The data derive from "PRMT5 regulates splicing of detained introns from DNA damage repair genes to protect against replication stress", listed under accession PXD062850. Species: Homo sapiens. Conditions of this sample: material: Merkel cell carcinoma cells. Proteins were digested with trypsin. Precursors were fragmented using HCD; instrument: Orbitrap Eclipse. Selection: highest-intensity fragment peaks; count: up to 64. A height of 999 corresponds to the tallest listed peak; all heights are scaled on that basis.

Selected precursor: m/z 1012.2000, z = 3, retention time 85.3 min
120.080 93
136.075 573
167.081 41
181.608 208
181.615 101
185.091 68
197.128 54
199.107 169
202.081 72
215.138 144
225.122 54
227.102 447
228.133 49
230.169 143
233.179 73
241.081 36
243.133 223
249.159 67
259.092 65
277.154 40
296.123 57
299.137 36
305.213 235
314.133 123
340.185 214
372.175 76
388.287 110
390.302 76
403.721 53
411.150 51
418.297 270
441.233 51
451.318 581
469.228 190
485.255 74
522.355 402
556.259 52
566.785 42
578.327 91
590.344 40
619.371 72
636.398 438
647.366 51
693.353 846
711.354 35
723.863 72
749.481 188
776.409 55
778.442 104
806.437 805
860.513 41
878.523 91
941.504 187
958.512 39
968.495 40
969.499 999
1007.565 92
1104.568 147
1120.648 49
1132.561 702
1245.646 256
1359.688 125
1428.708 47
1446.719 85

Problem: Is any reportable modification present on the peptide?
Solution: Yes, the peptide is modified: a TMTpro tag on the N-terminus, carbamidomethylation on C2 and a TMTpro tag on K20.

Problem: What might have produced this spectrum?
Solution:
  [+304.2071]-LC[+57.0215]DLYYINSPELELEELNAK[+304.2071] (confidence 99%)

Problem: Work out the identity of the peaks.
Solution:
b5	969.499
b3	693.353
b4	806.437
b6	1132.561
y1	451.318
immonium Y	136.075
int PE	227.102
y3	636.398
y2	522.355
b1	418.297
b7	1245.646
whole tag	305.213
int EL	243.133
int PEL	340.185
int PELE	469.228
y4	749.481
a5	941.504
int PE-CO	199.107
a6	1104.568
int EL-CO	215.138
b8	1359.688
int SPE	314.133
a4	778.442
y6	1007.565
y5	878.523
b2	578.327
b9	1446.719
int ELE	372.175
a1	390.302
int ELEL	485.255
y3-NH3	619.371
int NS	202.081
int SP	185.091
int LY-CO	249.159
int EE	259.092
int SPE-H2O	296.123
int EL-H2O	225.122
y7	1120.648
int IN	228.133
b9-H2O	1428.708
int SP-H2O	167.081
y5-H2O	860.513
int LY	277.154
int EE-H2O	241.081
int PELELE	711.354

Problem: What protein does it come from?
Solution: [Pyruvate dehydrogenase (acetyl-transferring)] kinase isozyme 1, mitochondrial (PDK1, Q15118), residues 239 to 258.

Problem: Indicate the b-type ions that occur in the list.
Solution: b1, b2, b3, b4, b5, b6, b7, b8 and b9.

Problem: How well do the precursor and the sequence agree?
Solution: The m/z calculates to 1012.2028, so the error is -2.8 ppm.